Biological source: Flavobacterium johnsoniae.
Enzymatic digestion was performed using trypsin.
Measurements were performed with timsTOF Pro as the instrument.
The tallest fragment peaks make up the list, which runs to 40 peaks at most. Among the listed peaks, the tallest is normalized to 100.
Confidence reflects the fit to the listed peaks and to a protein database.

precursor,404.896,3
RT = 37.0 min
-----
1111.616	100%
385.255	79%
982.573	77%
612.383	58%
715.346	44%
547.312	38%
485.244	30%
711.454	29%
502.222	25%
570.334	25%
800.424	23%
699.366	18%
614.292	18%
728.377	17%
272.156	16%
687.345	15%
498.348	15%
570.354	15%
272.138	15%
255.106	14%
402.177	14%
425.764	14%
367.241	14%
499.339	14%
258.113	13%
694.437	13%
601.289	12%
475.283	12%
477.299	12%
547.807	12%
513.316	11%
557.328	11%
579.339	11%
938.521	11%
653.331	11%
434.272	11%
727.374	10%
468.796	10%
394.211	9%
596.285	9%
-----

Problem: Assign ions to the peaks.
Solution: 385.255 y3, 498.348 y4, 612.383 y5, 711.454 y6, 434.272 y7++, 982.573 y8, 1111.616 y9, 502.222 b4, 601.289 b5, 715.346 b6, 367.241 y3-H2O, 694.437 y6-NH3, 425.764 y7-NH3++, 547.312 y9-H2O++, 547.807 y9-NH3++, 687.345 a6, 485.244 internal DRVN

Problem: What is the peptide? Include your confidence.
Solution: TEDRVNLPIR
Confidence in the match: high, 99%
Other possibilities: none close

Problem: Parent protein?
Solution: Hypothetical lipoprotein (Fjoh_1435, A5FK08), residues 222 to 231.

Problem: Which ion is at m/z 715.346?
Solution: What appears at m/z 715.346 is b6, namely the first 6 residues (TEDRVN), charge 1+.